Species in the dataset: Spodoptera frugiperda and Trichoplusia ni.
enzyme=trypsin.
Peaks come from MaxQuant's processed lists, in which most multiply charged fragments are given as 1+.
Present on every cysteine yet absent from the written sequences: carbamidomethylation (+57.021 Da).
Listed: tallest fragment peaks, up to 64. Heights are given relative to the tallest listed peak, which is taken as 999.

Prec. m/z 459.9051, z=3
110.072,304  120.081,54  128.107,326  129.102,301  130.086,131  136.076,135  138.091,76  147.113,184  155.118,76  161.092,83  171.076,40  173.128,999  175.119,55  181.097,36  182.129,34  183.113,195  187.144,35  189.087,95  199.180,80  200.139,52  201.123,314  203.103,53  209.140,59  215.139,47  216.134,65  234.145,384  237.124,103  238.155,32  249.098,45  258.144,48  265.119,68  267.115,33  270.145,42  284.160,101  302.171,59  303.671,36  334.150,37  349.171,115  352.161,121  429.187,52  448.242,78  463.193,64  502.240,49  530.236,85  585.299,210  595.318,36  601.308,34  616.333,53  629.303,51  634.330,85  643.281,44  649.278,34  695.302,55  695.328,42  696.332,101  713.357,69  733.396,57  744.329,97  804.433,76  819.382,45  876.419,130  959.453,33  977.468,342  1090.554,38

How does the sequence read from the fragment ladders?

Precursor m/z 459.9051 at 3+ works out to 1376.693 Da neutral mass.

y ladder as read from the C-terminus, with water plus a proton (19.018) as the base:
y1 147.113: +128.095 = K
y2 234.145: +87.032 = S
y3 349.171: +115.026 = D
y4 448.242: +99.071 = V
y5 585.299: +137.057 = H
y6 713.357: +128.058 = Q
y7 876.419: +163.062 = Y
y8 977.468: +101.049 = T
y9 1090.554: +113.086 = L/I
Subtracting the last y ion from MH+: 287.15 = possibly M + R, or T + W (order not shown)

Result: [gap 287.15]LTYQHVDSK, incomplete where a mass is shown. I and L are not distinguished.

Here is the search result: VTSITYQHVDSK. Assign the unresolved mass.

VTS weighs 287.148, for the gap of 287.15.
The whole peptide comes to 1376.694 Da, against 1376.693 measured.

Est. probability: 99%
Assigned peaks: 110.072: Imm-H, 129.102: y1-H2O, 130.086: y1-NH3, 136.076: Imm-Y, 147.113: y1, 161.092: TS-CO internal, 171.076: TS-H2O internal, 173.128: a2, 183.113: b2-H2O, 187.144: IT-CO internal, 189.087: TS internal, 201.123: b2, 215.139: IT internal, 216.134: y2-H2O, 234.145: y2, 237.124: TY-CO internal, 265.119: TY internal, 270.145: b3-H2O, 284.160: TSI-H2O internal, 302.171: TSI internal, 349.171: y3, 352.161: HVD internal, 429.187: YQH internal, 448.242: y4, 530.236: TYQH internal, 585.299: y5, 696.332: y6-NH3, 713.357: y6, 876.419: y7, 959.453: y8-H2O, 977.468: y8, 1090.554: y9